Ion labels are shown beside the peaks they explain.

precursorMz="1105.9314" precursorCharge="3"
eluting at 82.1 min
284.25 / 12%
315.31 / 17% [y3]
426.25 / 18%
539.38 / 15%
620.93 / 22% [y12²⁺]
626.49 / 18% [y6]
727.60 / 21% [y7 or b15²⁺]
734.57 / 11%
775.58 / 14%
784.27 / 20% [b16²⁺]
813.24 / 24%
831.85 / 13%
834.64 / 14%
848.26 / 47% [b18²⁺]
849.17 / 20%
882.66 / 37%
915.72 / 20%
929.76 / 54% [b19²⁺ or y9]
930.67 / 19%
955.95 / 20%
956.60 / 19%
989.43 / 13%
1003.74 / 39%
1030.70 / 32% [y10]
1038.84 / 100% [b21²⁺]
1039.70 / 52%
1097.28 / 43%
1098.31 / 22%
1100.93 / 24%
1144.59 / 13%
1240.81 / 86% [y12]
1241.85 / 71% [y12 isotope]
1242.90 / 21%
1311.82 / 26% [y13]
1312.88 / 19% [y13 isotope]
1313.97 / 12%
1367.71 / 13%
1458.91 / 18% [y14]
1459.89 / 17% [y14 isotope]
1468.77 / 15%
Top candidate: KIIGFHGSAGGNLNSLGAYFAPLTTTTPLTPAK (90%)
Elemental formula: C152H239N39O44
Error: +1.8 ppm
Explained intensity: 52%
Bonds covered: 8 of 32
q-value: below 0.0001
Precursor neutral mass: 3314.772 Da
Order not fixed by the main ion series: K1-L16, G17-A18, P22-L23, P28-T30, P31-K33

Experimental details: The sample originates from Arabidopsis thaliana. Recorded for this sample: material: seedlings; time: 10 days old. The sample was digested using trypsin. Measurements were performed with Orbitrap Fusion as the instrument. MS2 resolution: low (0.5 m/z tolerance).